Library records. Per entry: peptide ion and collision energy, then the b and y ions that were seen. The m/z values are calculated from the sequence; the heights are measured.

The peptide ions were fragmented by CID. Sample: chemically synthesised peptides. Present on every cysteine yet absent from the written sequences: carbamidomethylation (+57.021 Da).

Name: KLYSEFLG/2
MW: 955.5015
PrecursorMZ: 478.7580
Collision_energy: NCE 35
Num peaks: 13
189.123 5 y2
242.186 1 b2
336.192 4 y3
384.700 5 b6 2+
405.250 6 b3
441.242 100 b7 2+
465.234 2 y4
492.282 2 b4
552.266 5 y5
621.324 8 b5
715.330 3 y6
768.393 52 b6
881.477 4 b7

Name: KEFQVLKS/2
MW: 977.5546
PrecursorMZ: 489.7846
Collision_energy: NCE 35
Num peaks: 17
234.145 17 y2
258.145 5 b2
316.674 2 b5 2+
347.229 10 y3
361.216 2 y6 2+
373.216 2 b6 2+
405.213 10 b3
425.737 2 y7 2+
437.263 9 b7 2+
446.297 24 y4
533.272 4 b4
574.356 4 y5
632.340 20 b5
721.424 24 y6
745.424 100 b6
850.467 37 y7
873.519 6 b7

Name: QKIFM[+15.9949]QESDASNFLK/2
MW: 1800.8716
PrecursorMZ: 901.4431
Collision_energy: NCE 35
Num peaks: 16
407.265 100 y3
608.340 12 y5
679.377 62 y6
698.314 12 b12 2+
771.848 25 b13 2+
773.366 25 y13 2+
794.404 25 y7
828.390 25 b14 2+
837.414 62 y14 2+
881.436 38 y8
1010.479 25 y9
1123.509 25 b9
1138.537 12 y10
1194.546 38 b10
1285.573 12 y11
1432.641 25 y12

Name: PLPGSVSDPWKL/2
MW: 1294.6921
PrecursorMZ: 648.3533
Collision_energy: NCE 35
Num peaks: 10
211.144 4 b2
543.329 100 y4
551.319 2 b6
582.806 4 b11 2+
599.827 3 y11 2+
638.351 2 b7
745.388 2 y6
753.378 10 b8
1036.510 5 b10
1085.563 37 y10

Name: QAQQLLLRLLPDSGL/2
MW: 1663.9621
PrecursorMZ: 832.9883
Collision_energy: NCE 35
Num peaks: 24
276.155 2 y3
476.290 1 b8 2+
488.235 70 y5
532.832 2 b9 2+
569.304 1 b5
589.374 3 b10 2+
601.319 10 y6
605.382 2 y11 2+
637.901 1 b11 2+
669.411 1 y12 2+
682.388 2 b6
695.414 2 b12 2+
714.403 3 y7
738.930 3 b13 2+
767.441 20 b14 2+
768.959 12 y14 2+
795.472 5 b7
870.504 5 y8
951.573 4 b8
983.588 3 y9
1064.657 11 b9
1096.672 2 y10
1177.742 100 b10
1209.757 1 y11

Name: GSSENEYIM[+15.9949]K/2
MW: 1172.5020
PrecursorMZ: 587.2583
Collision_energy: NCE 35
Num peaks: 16
294.148 29 y2
361.135 6 b4
407.232 33 y3
471.715 6 y7 2+
475.178 9 b5
515.232 100 y8 2+
558.747 11 y9 2+
570.296 75 y4
604.221 9 b6
699.338 28 y5
767.284 10 b7
813.381 62 y6
880.368 16 b8
942.424 14 y7
1027.404 37 b9
1029.456 13 y8

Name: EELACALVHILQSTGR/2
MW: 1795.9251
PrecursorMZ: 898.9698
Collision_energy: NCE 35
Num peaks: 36
372.177 4 b3
420.220 11 y4
443.214 3 b4
456.257 4 y8 2+
512.250 3 b9 2+
548.279 14 y5
562.333 2 y10 2+
568.792 2 b10 2+
597.851 3 y11 2+
603.244 3 b5
625.334 2 b11 2+
661.363 37 y6
674.281 7 b6
677.867 13 y12 2+
689.363 2 b12 2+
713.385 17 y13 2+
769.927 23 y14 2+
774.447 32 y7
783.403 2 b14 2+
787.365 9 b7
811.914 2 b15 2+
834.448 11 y15 2+
886.434 8 b8
911.506 100 y8
1010.574 51 y9
1023.493 19 b9
1123.658 28 y10
1136.577 20 b10
1194.695 19 y11
1249.661 11 b11
1354.726 10 y12
1377.719 9 b12
1425.763 5 y13
1538.847 1 y14
1565.799 1 b14
1622.821 2 b15

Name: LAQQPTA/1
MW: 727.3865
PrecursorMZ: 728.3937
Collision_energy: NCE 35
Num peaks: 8
288.155 10 y3
313.187 16 b3
416.214 13 y4
441.246 100 b4
538.298 7 b5
544.273 14 y5
615.310 1 y6
639.346 17 b6

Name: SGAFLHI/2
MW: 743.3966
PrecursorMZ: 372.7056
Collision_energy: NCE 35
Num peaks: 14
132.102 9 y1
145.061 42 b2
216.098 43 b3
269.161 14 y2
300.679 18 y5 2+
307.158 9 b6 2+
329.190 4 y6 2+
363.166 72 b4
382.245 46 y3
476.250 6 b5
529.313 100 y4
600.350 85 y5
613.309 17 b6
657.372 12 y6

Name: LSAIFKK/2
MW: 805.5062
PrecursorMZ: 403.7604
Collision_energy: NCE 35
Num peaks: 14
147.113 13 y1
201.123 33 b2
272.160 7 b3
275.208 6 y2
303.702 14 y5 2+
330.708 9 b6 2+
347.218 20 y6 2+
385.245 29 b4
422.276 30 y3
532.313 13 b5
535.360 30 y4
606.397 100 y5
660.408 12 b6
693.429 49 y6

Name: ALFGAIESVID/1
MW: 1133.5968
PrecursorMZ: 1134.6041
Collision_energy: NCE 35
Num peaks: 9
433.229 1 y4
460.255 1 b5
573.340 7 b6
702.382 14 b7
746.393 4 y7
789.414 13 b8
888.483 89 b9
950.483 3 y9
1001.567 100 b10